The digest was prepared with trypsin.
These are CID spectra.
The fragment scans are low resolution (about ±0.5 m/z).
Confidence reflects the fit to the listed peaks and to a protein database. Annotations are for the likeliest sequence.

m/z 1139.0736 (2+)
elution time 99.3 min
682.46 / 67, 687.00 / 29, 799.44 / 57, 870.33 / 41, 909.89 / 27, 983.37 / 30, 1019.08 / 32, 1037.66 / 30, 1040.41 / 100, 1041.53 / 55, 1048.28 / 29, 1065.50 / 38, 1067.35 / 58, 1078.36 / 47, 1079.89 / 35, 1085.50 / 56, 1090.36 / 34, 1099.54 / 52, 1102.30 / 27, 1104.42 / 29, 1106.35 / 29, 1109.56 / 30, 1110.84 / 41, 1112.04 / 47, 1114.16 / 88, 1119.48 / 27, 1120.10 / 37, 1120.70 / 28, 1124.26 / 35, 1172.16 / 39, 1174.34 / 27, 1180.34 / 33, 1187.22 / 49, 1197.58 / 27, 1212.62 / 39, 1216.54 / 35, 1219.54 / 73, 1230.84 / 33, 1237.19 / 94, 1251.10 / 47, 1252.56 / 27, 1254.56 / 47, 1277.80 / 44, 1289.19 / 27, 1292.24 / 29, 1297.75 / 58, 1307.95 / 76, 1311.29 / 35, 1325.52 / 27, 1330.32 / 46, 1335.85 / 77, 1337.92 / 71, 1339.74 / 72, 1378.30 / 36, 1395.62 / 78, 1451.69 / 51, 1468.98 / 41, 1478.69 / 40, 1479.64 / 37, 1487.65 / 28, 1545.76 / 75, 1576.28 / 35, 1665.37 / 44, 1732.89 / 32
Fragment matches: 799.44 y7, 870.33 y8, 983.37 y9, 1040.41 y10, 1254.56 y12, 1325.52 y13, 1124.26 b11, 1478.69 b15, 1106.35 b11-H2O, 1041.53 y10+i, 1479.64 b15+i
Peptide call: LAACFLDSMATLGLAAYGYGIR
Estimated confidence: 85%
Close rivals: nothing close
Precursor mass error: -0.3 ppm
Cleavages seen: 7 of 21
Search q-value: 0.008